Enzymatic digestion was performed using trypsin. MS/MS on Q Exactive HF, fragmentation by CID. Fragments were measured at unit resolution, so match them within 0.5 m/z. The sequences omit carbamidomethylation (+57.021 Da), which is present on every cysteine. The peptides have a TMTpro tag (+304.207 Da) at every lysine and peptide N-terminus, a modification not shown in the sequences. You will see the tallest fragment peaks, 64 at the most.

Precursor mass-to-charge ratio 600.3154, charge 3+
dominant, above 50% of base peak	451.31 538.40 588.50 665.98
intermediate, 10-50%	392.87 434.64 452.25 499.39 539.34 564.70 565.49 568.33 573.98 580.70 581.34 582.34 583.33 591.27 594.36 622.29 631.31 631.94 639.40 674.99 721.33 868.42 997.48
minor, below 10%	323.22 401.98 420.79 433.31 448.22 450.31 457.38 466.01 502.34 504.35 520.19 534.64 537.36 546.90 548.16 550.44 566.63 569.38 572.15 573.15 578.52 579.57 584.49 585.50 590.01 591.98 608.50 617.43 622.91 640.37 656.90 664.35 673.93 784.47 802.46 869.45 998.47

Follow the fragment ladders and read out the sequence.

A precursor at m/z 600.3154 with charge 3+ means a neutral mass of 1797.924 Da.

y-ion series, C-terminus onward, starting at 19.018 (water plus a proton):
y1 451.31: +432.29 = K(+304.21)
y2 538.40: +87.09 = S
y3 639.40: +101.00 = T
y4 802.46: +163.06 = Y
MH+ exceeds the last y ion by 996.47, corresponding to an open gap

Take a proton (1.007) as the start and read the b series from the N-terminus:
b2 504.35: +503.34 = a gap, perhaps A + Q, after taking off the terminal +304.21
b3 664.35: +160.00 = C(+57.02)
b4 721.33: +56.98 = G
b5 868.42: +147.09 = F
b6 997.48: +129.06 = E

From these steps alone: (503.34 Da)CGFEYTSK.

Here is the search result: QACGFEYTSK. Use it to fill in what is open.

Gap 503.34 -> [+304.2071]-QA (503.303)
Calculated mass 1797.922 Da; observed 1797.924 Da.

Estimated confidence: very high
Marked peaks:
665.98  b9-18^2+
451.31  y1
538.40  y2
631.31  b8^2+
580.70  b7^2+
639.40  y3
997.48  b6
499.39  b6^2+
622.29  b8-18^2+ or y3-17
674.99  b9^2+ or y9-18^2+
539.34  y2 M+1
594.36  precursor-18^3+
868.42  b5
434.64  b5^2+
568.33  y7^2+
452.25  y1 M+1
721.33  b4
998.47  b6 M+1
664.35  b3
802.46  y4
784.47  y4-18
640.37  y3 M+1
504.35  b2
869.45  b5 M+1